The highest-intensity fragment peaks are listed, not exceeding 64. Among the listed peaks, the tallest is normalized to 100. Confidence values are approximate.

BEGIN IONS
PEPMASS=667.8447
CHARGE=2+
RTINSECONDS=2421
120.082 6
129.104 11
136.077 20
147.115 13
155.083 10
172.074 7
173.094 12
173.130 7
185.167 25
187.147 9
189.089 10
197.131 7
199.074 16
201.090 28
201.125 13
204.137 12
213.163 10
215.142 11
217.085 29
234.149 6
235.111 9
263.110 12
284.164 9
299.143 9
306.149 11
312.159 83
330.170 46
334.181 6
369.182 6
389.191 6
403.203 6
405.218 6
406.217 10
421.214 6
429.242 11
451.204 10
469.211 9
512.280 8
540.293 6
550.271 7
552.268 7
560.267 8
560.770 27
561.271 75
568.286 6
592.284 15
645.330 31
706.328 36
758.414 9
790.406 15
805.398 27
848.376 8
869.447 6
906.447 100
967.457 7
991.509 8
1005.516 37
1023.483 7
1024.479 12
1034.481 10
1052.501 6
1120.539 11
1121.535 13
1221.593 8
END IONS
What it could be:
#1 DTLVTVNGEQMK - very high, 99%
Elemental formula: C55H95N15O21S | Theoretical neutral mass: 1333.6548 Da | Cleavages seen: 8 of 11 | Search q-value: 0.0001 | Order not fixed by the main ion series: D1-T2, G8-E9, Q10-M11
Ions assigned:
m/z 906.447: y(8)
m/z 312.159: b(3)-H2O
m/z 330.170: b(3)
m/z 1005.516: y(9)
m/z 706.328: y(6)
m/z 217.085: b(2)
m/z 805.398: y(7)
m/z 185.167: internal LV-CO
m/z 199.074: b(2)-H2O
m/z 592.284: y(5)
m/z 147.115: y(1)
m/z 201.125: internal VT
m/z 215.142: internal TL
m/z 429.242: b(4)
m/z 129.104: y(1)-H2O
m/z 406.217: y(3)
m/z 213.163: internal LV
m/z 189.089: a(2)
m/z 187.147: internal TL-CO
m/z 512.280: b(5)-H2O
m/z 172.074: internal NG
m/z 173.130: internal VT-CO
m/z 197.131: internal TL-H2O
m/z 403.203: y(7)^2
m/z 389.191: y(3)-NH3

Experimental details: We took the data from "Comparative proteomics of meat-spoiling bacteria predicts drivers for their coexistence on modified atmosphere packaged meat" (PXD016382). Sample conditions: material: bacterial cells; medium: meat simulation medium; time: exponential growth phase. The enzyme used for digestion was trypsin. Instrument: Q Exactive HF-X (fragmentation by HCD).